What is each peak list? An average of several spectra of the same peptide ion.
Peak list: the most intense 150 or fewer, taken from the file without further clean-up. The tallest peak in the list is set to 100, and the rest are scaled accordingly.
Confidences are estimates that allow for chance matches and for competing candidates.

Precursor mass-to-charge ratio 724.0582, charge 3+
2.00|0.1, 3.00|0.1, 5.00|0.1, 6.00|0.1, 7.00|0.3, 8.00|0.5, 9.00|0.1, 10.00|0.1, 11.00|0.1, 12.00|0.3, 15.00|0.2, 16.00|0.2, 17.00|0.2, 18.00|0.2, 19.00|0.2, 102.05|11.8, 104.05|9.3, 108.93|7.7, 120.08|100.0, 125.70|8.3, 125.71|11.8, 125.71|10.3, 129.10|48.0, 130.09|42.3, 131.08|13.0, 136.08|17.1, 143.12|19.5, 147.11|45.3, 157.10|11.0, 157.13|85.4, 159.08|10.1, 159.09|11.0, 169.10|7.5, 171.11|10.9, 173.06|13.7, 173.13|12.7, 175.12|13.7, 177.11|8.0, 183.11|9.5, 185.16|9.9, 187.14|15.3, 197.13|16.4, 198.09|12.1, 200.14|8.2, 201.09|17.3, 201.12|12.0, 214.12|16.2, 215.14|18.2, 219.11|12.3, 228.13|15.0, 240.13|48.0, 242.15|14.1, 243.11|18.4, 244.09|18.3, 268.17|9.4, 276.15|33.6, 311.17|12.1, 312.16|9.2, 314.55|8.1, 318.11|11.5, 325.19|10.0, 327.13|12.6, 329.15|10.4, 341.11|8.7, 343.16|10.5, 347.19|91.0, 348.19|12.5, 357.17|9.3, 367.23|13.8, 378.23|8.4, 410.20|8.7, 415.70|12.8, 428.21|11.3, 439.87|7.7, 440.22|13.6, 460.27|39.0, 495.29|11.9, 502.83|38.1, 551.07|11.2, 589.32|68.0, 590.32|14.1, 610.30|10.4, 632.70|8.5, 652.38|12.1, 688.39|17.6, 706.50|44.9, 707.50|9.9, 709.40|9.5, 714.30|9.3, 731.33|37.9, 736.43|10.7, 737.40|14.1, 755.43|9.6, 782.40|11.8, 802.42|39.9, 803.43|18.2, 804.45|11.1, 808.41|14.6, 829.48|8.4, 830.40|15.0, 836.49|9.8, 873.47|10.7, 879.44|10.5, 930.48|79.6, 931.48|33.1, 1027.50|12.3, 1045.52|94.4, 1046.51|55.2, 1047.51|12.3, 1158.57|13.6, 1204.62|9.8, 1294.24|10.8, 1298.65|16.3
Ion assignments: 147.11 is y1; 276.15 is y2; 347.19 is y3; 460.27 is y4; 589.32 is y5; 688.39 is y6; 802.42 is y7; 873.47 is y8; 930.48 is y9; 1045.52 is y10; 755.43 is b8; 129.10 is y1-H2O; 130.09 is y1-NH3; 1027.50 is y10-H2O; 1298.65 is y13-H2O; 367.23 is b4-H2O; 495.29 is b6-H2O; 836.49 is b9-H2O; 157.13 is a2; 242.15 is int. GAL; 243.11 is int. GAN; 244.09 is int. DGA; 343.16 is int. NVE; 357.17 is int. LDGA; 102.05 is imm(E); 348.19 is y3 M+1; 590.32 is y5 M+1; 803.43 is y7 M+1; 931.48 is y9 M+1; 1046.51 is y10 M+1; 1047.51 is y10 M+2
Possible sequences:
1. LALSGALT[+27.9949]VGTLDGANVEIAEK [80%]
2. LALS[+27.9949]GALTVGTLDGANVEIAEK [10%]
3. [+27.9949]-LALSGALTVGTLDGANVEIAEK [5%]
Localization is not certain.

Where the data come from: The sample derives from Escherichia coli. The data were collected using HCD fragmentation.